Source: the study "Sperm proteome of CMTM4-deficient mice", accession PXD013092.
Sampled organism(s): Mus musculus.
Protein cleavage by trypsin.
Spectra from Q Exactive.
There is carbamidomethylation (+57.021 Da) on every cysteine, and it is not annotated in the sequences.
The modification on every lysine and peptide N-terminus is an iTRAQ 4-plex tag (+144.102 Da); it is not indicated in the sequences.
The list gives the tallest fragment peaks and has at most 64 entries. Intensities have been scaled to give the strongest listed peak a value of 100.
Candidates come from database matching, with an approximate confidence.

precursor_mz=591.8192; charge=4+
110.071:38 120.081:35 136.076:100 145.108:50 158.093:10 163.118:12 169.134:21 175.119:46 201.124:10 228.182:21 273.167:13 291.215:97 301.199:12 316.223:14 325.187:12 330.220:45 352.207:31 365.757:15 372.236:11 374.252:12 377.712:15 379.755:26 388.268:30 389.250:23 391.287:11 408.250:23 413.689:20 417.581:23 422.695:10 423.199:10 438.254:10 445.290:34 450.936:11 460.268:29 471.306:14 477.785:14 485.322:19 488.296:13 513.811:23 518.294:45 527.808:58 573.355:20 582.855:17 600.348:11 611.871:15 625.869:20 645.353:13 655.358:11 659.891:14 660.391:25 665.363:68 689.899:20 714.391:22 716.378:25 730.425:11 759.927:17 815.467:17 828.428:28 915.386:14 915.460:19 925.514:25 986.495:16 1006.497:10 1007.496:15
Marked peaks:
- imm(H), 110.071
- imm(F), 120.081
- imm(Y), 136.076
- whole tag, 145.108
- y1-NH3, 158.093
- y1, 175.119
- int. PVQ, 325.187
- b6+++, 352.207
- y3, 389.250
- b8+++, 417.581
- b9+++, 460.268
- b3, 485.322
- y4, 518.294
- b6++, 527.808
- b8++, 625.869
- b4, 645.353
- y5, 665.363
- b9++, 689.899
- b11-H2O++, 759.927
- y6, 828.428
- y7, 915.460
- y8, 986.495
Proposed sequence: VLQCHKPVQASYFETLR (probable)
Modified residues: only the fixed ones | Calculated monoisotopic mass: 2363.2664 Da | Mass error: -7.9 ppm | Explained intensity: 47% | Cleavages seen: 11 of 16 | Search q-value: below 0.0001 | Observed mass: 2363.248 Da